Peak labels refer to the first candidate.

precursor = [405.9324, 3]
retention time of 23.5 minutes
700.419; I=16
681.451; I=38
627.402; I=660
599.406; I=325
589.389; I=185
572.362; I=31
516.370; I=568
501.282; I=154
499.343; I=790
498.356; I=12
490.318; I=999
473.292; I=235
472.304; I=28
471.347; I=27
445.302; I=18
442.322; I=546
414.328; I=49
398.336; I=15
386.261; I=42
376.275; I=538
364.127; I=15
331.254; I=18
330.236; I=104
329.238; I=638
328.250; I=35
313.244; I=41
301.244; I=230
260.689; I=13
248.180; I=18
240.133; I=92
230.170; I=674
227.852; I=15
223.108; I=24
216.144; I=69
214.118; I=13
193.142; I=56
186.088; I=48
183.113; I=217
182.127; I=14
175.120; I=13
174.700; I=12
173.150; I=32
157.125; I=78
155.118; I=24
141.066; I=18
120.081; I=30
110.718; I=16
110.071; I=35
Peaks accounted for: 376.28 = y1 +K[TMT6plex] | 490.32 = y2 +N | 589.39 = y3 +V | 329.24 = b1 +[TMT6plex]-V | 442.32 = b2 +L | 499.34 = b3 +G | 627.40 = b4 +Q | 472.30 = y2-18 | 473.29 = y2-17 | 572.36 = y3-17 | 700.42 = y4-17 | 301.24 = a1 | 414.33 = a2 | 471.35 = a3 | 599.41 = a4 | 186.09 = internal GQ | 214.12 = internal VN | 230.17 = tag ion
Shortlist:
  [TMT6plex]-VLGQVNK[TMT6plex] - 99%
Formula: C49[13C]8H100N12[15N]2O14
Monoisotopic mass: 1214.7753 Da
Precursor mass error: +0.1 ppm
Intensity explained: 77%
Bond coverage: 6 of 6
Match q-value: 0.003
Organism: Homo sapiens
Stretches of unproven order: none

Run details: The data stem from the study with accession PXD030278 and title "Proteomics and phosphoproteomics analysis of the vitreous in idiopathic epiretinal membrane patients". organism=Homo sapiens. Sample details: material: vitreous humor. Cleaved with trypsin. Spectra from Orbitrap Exploris 480, fragmentation method HCD.